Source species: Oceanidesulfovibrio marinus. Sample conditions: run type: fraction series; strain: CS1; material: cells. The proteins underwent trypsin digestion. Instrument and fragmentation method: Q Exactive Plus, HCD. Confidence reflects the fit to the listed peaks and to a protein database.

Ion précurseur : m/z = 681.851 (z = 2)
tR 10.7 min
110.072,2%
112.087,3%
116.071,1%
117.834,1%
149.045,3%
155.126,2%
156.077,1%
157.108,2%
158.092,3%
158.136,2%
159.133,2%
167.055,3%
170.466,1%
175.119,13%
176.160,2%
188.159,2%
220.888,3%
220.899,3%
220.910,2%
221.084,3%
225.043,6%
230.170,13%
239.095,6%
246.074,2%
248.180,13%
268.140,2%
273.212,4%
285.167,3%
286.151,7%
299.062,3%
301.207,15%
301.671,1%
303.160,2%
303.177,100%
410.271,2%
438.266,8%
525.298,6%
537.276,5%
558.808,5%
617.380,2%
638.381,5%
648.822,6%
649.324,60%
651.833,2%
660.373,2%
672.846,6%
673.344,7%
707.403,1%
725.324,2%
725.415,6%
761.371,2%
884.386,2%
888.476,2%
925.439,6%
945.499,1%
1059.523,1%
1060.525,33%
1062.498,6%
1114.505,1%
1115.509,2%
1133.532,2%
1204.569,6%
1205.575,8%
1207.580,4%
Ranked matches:
#1 [TMT6plex]-AHSLSYGDQR [very strong]
Mods: a TMT 6/10/11-plex tag on the N-terminus | Elemental formula: C55[13C]4H92N17[15N]O19 | Calculated monoisotopic mass: 1361.6891 Da | Matched intensity: 59% | Bond coverage: 9 of 9 | Protein match: ABC transporter ATP-binding protein (DQK91_13010, A0A6P1ZGD5) | Residues: 157-166 | Protein's organism: Oceanidesulfovibrio marinus | Measured neutral mass: 1361.687 Da | Stretches of unproven order: none
Peak assignments: Imm-H (110.072); Imm-R-17 (112.087); y1-18 (157.108); y1-17 (158.092); y1 (175.119); whole tag (230.170); a1 (273.212); y2-18 (285.167); y2-17 (286.151); b1 (301.207); y2 (303.177); a2 (410.271); b2 (438.266); b3 (525.298); b4 (638.381); precursor-18(2+) (672.846); precursor-17(2+) (673.344); b5-18 (707.403); y6 (725.324); b5 (725.415); b6 (888.476); y8 (925.439); b7 (945.499); b8 (1060.525); y9 (1062.498)